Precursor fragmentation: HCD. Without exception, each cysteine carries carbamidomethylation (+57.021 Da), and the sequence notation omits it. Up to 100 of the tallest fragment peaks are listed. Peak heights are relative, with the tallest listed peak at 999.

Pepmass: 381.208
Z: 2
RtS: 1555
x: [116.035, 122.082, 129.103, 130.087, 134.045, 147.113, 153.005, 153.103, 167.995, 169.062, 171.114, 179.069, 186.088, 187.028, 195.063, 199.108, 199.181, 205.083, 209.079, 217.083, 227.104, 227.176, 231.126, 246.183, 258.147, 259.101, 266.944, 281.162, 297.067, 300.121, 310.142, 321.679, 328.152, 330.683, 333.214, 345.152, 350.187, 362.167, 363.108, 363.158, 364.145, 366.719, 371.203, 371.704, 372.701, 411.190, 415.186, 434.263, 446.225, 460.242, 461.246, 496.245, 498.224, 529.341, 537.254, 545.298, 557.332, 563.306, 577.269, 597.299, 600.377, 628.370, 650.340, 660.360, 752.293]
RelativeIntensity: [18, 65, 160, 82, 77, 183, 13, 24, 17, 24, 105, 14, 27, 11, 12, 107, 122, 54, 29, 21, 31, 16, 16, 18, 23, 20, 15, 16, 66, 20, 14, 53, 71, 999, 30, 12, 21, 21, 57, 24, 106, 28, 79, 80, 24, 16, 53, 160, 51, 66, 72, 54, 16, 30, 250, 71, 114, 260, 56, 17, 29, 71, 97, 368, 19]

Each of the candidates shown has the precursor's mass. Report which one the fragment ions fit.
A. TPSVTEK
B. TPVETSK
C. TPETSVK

C

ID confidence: near certain, 99%
Assigned peaks:
y1-18	129.10
y1-17	130.09
y1	147.11
a2	171.11
b2	199.11
internal PE	227.10
y2	246.18
b3-18	310.14
y6-18^2+	321.68
b3	328.15
y6^2+	330.68
y3	333.21
b4-18	411.19
internal PETS	415.19
y4	434.26
b5-18	498.22
y5-18	545.30
y5	563.31
y6	660.36